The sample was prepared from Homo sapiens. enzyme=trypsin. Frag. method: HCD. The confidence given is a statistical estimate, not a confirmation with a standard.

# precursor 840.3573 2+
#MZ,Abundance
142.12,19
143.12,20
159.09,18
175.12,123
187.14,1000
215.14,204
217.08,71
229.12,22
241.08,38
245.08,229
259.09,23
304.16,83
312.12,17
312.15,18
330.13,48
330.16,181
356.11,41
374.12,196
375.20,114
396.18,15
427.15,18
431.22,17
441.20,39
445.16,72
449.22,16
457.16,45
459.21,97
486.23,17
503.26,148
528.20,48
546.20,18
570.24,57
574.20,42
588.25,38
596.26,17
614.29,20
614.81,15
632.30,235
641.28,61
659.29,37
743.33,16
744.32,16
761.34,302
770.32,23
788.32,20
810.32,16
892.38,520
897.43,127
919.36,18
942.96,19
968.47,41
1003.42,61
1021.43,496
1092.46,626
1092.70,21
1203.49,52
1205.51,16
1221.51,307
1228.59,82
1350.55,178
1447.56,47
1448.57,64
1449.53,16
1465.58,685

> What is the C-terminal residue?
It is arginine (R).

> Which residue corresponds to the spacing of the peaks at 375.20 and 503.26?
The distance between the peaks is 128.06, which fits the residue mass of glutamine (Q), 128.06.

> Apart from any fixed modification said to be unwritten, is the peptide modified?
No, nothing to report.

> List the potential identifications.
TIDEEAEMEEQAER [99%]

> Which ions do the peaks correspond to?
175.12	y1
187.14	a2
215.14	b2
217.08	internal DE-28
229.12	internal ID
241.08	internal EE-18
245.08	internal DE
259.09	internal EE
304.16	y2
312.12	internal EEA-18
312.15	b3-18
330.13	internal EEA
330.16	b3
356.11	internal DEE-18
374.12	internal DEE
375.20	y3
431.22	a4
441.20	b4-18
445.16	internal DEEA
459.21	b4
486.23	y4-17
503.26	y4
570.24	b5-18
588.25	b5
614.29	y5-18
632.30	y5
641.28	b6-18
659.29	b6
743.33	y6-18
744.32	y6-17
761.34	y6
770.32	b7-18
788.32	b7
892.38	y7
919.36	b8
1003.42	y8-18
1021.43	y8
1092.46	y9
1203.49	y10-18
1221.51	y10
1350.55	y11
1447.56	y12-18
1448.57	y12-18 M+1
1465.58	y12

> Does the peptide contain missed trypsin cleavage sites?
Missed cleavages: none.

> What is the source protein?
Probable E3 ubiquitin-protein ligase HERC1 (HERC1, Q15751), residues 1346 to 1359.

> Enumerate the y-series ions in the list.
y1, y2, y3, y4, y5, y6, y7, y8, y9, y10, y11 and y12.